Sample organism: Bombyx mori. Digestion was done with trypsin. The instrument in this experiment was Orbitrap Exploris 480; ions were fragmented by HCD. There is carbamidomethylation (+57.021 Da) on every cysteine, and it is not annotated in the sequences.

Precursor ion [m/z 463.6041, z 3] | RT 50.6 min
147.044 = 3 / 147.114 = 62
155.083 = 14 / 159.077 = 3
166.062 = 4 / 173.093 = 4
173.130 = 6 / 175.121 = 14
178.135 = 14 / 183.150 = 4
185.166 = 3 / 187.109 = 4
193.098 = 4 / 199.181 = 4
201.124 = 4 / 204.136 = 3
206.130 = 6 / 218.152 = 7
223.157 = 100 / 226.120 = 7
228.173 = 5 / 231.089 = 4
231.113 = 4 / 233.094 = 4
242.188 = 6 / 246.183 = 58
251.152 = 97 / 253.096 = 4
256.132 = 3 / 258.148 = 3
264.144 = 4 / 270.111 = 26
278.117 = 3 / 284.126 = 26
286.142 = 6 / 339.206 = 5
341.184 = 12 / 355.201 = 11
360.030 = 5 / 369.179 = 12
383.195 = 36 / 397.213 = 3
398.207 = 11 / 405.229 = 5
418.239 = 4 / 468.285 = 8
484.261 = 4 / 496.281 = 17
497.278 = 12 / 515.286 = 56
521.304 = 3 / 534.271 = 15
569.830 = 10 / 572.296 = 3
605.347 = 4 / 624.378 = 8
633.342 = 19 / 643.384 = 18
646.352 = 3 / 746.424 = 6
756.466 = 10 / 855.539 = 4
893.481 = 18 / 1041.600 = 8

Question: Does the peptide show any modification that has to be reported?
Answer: Modifications to report: none.

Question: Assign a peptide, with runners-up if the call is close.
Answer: HLPGEVIKPGDVK
Certainty: 99%

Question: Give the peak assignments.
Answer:
| m/z | ion |
|---|---|
| 147.114 | y1 |
| 155.083 | int(PG) |
| 223.157 | a2 |
| 228.173 | y2-H2O |
| 242.188 | int(IK) |
| 246.183 | y2 |
| 251.152 | b2 |
| 258.148 | y5++ |
| 270.111 | int(PGD) |
| 284.126 | int(PGE) |
| 286.142 | int(GEV) |
| 369.179 | int(PGDV) |
| 383.195 | int(PGEV) |
| 397.213 | int(LPGE) |
| 398.207 | int(KPGD) |
| 405.229 | b4 |
| 496.281 | int(PGEVI) |
| 497.278 | y5-H2O |
| 515.286 | y5 |
| 521.304 | y10++ |
| 534.271 | b5 |
| 569.830 | y11++ |
| 605.347 | a6 |
| 624.378 | int(PGEVIK) |
| 633.342 | b6 |
| 643.384 | y6 |
| 746.424 | b7 |
| 756.466 | y7 |
| 855.539 | y8 |
| 1041.600 | y10 |

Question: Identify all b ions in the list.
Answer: b2, b4, b5, b6 and b7.